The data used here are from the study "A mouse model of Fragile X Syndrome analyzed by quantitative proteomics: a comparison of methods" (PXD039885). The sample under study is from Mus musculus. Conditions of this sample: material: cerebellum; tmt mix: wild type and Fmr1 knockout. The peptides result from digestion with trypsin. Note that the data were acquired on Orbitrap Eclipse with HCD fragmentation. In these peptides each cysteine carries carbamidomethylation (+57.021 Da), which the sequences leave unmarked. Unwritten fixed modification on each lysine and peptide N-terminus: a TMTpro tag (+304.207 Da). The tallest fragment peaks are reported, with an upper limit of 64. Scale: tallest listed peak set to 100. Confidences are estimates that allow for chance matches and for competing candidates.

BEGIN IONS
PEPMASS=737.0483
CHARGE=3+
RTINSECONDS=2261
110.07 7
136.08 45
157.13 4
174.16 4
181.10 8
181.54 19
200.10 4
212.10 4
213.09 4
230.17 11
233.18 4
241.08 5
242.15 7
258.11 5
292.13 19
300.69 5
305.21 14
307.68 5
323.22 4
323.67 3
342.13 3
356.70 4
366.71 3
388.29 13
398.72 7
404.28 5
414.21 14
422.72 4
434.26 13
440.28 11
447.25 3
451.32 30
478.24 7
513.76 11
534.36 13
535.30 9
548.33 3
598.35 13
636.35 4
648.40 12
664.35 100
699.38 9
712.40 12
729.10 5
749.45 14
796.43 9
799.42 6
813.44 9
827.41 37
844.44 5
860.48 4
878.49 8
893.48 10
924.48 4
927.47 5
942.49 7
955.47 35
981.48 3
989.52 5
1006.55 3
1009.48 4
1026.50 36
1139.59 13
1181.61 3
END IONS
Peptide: ETEYQALQETNM(+15.99)K (firm, 99%)
Mods: oxidation on M12 | Formula: C82[13C]14H155N19[15N]4O33S | Intensity explained: 68% | Cleavages seen: 12 of 12
Annotation: [(451.32, "y1"), (598.35, "y2"), (712.40, "y3"), (356.70, "y3^2"), (813.44, "y4"), (942.49, "y5"), (434.26, "b1"), (535.30, "b2"), (664.35, "b3"), (827.41, "b4"), (955.47, "b5"), (1026.50, "b6"), (1139.59, "b7"), (534.36, "y2-CH4SO"), (648.40, "y3-CH4SO"), (749.45, "y4-CH4SO"), (878.49, "y5-CH4SO"), (924.48, "y5-H2O"), (1006.55, "y6-CH4SO"), (1009.48, "b6-NH3"), (636.35, "a3"), (799.42, "a4"), (927.47, "a5"), (200.10, "internal QA"), (242.15, "internal LQ"), (258.11, "internal QE"), (292.13, "internal YQ"), (136.08, "Y immonium"), (305.21, "intact tag")]